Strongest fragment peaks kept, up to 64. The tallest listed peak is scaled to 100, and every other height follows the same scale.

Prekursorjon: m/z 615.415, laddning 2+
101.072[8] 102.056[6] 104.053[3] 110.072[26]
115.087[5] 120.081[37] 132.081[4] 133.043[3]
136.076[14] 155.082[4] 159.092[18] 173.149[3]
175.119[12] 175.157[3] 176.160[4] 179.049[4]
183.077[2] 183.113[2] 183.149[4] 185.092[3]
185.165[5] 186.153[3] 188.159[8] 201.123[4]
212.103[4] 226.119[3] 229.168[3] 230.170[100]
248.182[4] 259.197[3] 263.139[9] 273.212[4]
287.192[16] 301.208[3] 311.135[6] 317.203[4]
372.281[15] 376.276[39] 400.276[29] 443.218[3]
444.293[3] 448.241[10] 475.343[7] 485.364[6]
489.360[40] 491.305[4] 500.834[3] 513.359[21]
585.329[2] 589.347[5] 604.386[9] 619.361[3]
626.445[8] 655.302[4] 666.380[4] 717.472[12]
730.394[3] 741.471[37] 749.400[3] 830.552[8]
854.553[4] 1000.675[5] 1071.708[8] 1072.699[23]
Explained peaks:
y(1)+ +K[TMT6plex]	376.28
y(2)+ +L	489.36
y(3)+ +D	604.39
y(4)+ +L	717.47
y(5)+ +I	830.55
b(1)+ +[TMT6plex]-G	287.19
b(2)+ +L	400.28
b(3)+ +I	513.36
b(4)+ +L	626.45
b(5)+ +D	741.47
b(6)+ +L	854.55
a(1)+	259.20
a(2)+	372.28
a(3)+	485.36
tag ion	230.17
Rank 1: [TMT6plex]-GLILDLK[TMT6plex] - highly likely, 95%
PTMs: a TMT 6/10/11-plex tag on the N-terminus and a TMT 6/10/11-plex tag on K7 | Observed mass: 1228.815 Da

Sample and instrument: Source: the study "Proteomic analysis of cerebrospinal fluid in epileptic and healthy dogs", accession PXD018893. Species: Canis lupus familiaris. Conditions of this sample: material: cerebrospinal fluid. Digestion of the proteins employed trypsin. Mass spectrometer: Q Exactive Plus.